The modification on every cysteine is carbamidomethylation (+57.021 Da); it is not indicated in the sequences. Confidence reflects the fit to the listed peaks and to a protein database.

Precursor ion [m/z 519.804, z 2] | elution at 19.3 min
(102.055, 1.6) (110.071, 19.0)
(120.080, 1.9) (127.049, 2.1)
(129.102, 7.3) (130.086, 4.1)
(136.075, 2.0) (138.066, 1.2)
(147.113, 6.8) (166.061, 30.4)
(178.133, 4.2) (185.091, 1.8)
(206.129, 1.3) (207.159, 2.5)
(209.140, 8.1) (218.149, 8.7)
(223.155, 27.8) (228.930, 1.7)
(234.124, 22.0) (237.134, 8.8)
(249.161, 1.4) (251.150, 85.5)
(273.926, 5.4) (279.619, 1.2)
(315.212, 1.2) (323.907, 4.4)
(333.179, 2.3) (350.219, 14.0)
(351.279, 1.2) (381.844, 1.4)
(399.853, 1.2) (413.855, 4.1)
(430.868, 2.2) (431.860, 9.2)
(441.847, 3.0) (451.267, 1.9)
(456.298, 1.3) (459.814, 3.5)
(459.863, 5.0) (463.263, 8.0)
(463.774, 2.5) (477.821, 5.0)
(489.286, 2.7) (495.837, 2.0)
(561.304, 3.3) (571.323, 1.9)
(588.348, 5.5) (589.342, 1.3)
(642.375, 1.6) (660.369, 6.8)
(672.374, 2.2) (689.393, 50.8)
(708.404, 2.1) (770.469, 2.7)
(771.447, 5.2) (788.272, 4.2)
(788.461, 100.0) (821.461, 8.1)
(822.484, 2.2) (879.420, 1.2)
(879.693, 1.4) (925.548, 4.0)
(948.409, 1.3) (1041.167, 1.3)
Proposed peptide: LHVTVRDAK - 99%
PTMs: none; Formula: C45H79N15O13; Calculated monoisotopic mass: 1037.5982 Da; Matched intensity: 68%; Protein: Protein kinase C alpha type (PRKCA, P17252)
Matched peaks: 110.071 immonium H | 129.102 y1-H2O | 130.086 y1-NH3 | 147.113 y1 | 209.140 internal HV-CO | 218.149 y2 | 223.155 a2 | 237.134 internal HV | 251.150 b2 | 333.179 y3 | 350.219 b3 | 451.267 b4 | 463.263 y8²⁺ | 571.323 y5-NH3 | 588.348 y5 | 689.393 y6 | 788.461 y7 | 821.461 b7

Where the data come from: Sample from Homo sapiens. Protease for the digest: trypsin. The method of fragmentation was HCD.